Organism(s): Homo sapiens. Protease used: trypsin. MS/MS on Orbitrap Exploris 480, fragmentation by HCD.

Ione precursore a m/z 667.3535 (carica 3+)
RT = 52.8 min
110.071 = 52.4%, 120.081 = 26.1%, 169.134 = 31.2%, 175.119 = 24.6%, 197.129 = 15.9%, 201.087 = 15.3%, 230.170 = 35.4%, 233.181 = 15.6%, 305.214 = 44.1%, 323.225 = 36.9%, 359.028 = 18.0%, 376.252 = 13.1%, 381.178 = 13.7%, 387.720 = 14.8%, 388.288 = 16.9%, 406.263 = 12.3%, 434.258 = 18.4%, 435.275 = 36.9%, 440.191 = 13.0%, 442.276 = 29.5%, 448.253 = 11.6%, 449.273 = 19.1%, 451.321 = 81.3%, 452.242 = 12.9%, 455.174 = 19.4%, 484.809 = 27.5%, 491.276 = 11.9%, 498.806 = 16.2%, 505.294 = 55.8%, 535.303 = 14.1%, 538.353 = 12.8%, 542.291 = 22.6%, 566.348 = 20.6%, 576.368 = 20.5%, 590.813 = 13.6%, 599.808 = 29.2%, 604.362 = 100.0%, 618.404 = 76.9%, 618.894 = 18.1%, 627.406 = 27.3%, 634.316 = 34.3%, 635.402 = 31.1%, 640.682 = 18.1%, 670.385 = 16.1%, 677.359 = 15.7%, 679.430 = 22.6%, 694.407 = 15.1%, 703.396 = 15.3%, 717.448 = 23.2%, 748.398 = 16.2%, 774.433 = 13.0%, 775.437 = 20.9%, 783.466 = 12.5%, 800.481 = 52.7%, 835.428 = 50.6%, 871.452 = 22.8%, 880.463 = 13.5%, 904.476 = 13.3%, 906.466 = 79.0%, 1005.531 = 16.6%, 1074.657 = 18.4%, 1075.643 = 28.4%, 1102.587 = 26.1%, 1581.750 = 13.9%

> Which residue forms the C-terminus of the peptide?
The residue is arginine (R).

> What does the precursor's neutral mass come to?
Using (m/z − 1.00728) × 3, the mass is 1999.039 Da.

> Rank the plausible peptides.
* [+304.2071]-EAVIT[+79.9663]PVASATQSVSR (confident)

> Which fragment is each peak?
175.119: y1, 448.253: y4, 677.359: y6, 748.398: y7, 835.428: y8, 906.466: y9, 1005.531: y10, 1102.587: y11, 434.258: b1, 505.294: b2, 604.362: b3, 717.448: b4, 800.481: b5-H3PO4, 406.263: a1, 576.368: a3, 305.214: intact tag

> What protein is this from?
Retinoblastoma-like protein 1 (RBL1, P28749), residues 381 to 396.